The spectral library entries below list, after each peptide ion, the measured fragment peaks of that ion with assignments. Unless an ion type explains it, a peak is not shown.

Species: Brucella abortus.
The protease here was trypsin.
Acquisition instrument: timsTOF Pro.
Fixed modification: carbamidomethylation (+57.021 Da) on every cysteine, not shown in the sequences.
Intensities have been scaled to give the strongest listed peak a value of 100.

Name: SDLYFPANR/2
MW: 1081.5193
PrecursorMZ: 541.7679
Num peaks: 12
316.153 32 b3
343.170 3 y3-NH3
440.225 2 y4-NH3
451.222 5 a4
457.252 96 y4
479.211 4 b4
489.244 6 y8-H2O 2+
532.762 3 prec-H2O 2+
604.319 100 y5
608.282 3 b5-H2O
767.385 62 y6
880.472 11 y7
ID confidence: high, 99%

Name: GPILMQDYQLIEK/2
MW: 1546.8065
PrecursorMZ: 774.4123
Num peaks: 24
268.167 66 b3
276.158 6 y2
353.254 25 a4
371.222 7 y3-H2O
381.251 99 b4
484.281 15 QLIE internal
485.301 7 y4-NH3
502.326 23 y4
512.290 74 b5
518.297 6 YQLI internal
518.772 15 y8 2+
623.328 10 b6-NH3
630.381 26 y5
640.356 25 b6
745.898 7 y12 2+
793.444 28 y6
908.480 32 y7
1019.493 10 y8-NH3
1036.536 100 y8
1167.569 45 y9
1168.577 48 y9 M+1
1169.588 56 y9 M+2
1280.653 9 y10
1393.725 10 y11
ID confidence: high, 99%